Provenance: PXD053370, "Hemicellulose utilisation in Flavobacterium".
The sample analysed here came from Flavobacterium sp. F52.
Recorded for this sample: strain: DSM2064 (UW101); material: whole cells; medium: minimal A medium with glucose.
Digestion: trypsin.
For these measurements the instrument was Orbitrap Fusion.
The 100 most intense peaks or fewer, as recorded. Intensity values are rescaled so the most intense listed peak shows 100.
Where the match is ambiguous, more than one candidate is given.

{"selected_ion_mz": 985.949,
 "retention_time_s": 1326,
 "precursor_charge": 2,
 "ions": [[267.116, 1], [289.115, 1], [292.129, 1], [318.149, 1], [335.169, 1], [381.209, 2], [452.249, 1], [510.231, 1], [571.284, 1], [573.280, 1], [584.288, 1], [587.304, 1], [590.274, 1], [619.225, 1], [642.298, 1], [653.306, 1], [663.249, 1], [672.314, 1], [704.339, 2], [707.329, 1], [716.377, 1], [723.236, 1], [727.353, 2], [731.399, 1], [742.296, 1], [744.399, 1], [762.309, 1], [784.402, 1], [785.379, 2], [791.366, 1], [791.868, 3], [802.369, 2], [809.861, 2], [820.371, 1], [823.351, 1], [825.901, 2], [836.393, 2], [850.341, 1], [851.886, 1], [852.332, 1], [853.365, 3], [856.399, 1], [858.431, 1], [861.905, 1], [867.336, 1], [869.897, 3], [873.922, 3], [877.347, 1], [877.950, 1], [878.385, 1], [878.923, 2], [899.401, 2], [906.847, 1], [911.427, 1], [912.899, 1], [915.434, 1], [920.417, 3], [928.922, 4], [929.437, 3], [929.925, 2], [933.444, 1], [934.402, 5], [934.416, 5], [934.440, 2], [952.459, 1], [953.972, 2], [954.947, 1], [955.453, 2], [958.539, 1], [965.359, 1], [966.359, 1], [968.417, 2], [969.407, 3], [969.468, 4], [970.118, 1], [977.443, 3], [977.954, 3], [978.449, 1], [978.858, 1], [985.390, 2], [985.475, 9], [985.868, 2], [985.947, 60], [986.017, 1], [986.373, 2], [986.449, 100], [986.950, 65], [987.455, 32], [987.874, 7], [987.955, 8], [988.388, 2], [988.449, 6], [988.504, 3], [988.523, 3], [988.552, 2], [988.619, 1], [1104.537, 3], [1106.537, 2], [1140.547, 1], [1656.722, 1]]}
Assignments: y3 at 381.209, y4 at 452.249, b6 at 619.225, y14++ at 791.366, b8 at 867.336, y16-NH3++ at 869.897, y16++ at 878.385, b17++ at 912.899, precursor-NH3++ at 977.443, y10 at 1104.537
Top candidate: SQSSNDTFPTGM(+15.99)HIAAYK
Conf.: 90%
PTMs: oxidation on M12
Chemical formula: C84H127N23O30S
Calculated monoisotopic mass: 1969.8840 Da
Explained intensity: 4%
Bonds covered: 7 of 17
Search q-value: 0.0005
Precursor neutral mass: 1969.883 Da
Order not fixed by the main ion series: S1-Q2, N5-D6, T7-F8, P9-I14, A16-Y17